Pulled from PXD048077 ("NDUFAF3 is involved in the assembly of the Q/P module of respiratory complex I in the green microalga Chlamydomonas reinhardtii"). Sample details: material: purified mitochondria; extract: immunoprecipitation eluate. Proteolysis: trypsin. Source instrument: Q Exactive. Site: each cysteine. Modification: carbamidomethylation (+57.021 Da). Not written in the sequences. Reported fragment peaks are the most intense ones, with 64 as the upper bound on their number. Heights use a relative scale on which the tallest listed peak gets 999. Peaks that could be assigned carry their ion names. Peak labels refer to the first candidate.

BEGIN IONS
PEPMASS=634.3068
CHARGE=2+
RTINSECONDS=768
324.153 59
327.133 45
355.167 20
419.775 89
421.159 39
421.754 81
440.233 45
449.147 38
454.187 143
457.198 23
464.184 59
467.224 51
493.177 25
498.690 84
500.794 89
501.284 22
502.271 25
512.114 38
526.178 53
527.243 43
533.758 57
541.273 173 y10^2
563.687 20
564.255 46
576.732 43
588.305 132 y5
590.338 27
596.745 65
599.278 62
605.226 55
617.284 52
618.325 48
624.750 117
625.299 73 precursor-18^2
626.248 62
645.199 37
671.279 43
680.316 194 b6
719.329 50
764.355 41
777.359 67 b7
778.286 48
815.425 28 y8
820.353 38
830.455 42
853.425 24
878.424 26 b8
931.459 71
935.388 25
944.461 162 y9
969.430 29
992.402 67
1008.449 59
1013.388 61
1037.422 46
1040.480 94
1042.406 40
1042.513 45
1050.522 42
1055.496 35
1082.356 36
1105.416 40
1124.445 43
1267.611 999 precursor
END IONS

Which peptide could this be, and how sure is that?
WHEGAVPTENK (confidence 0.99)

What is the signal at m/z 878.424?
The peak at m/z 878.424 is the ion b8, which here means the first 8 residues (WHEGAVPT), charge 1+.

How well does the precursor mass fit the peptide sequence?
Computed m/z 634.3069, giving -0.2 ppm error.